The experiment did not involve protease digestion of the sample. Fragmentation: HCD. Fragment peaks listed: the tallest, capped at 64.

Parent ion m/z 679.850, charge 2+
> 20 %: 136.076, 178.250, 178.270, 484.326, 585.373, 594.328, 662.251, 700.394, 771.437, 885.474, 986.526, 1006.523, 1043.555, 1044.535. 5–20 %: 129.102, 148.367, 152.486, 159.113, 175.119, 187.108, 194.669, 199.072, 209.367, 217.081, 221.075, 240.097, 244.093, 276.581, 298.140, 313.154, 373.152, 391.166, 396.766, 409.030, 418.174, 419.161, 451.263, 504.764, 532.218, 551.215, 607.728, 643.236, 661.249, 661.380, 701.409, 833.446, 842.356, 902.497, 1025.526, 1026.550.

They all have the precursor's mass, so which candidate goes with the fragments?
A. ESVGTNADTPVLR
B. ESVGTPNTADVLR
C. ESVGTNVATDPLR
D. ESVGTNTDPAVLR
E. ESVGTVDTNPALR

A, sequence ESVGTNADTPVLR.

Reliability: 0.99
Fragment ions:
1043.56 → y10
885.47 → y8
585.37 → y5
700.39 → y6
771.44 → y7
484.33 → y4
986.53 → y9
298.14 → b3-H2O
199.07 → b2-H2O
175.12 → y1
217.08 → b2
187.11 → SV internal
1025.53 → y10-H2O
159.11 → SV-CO internal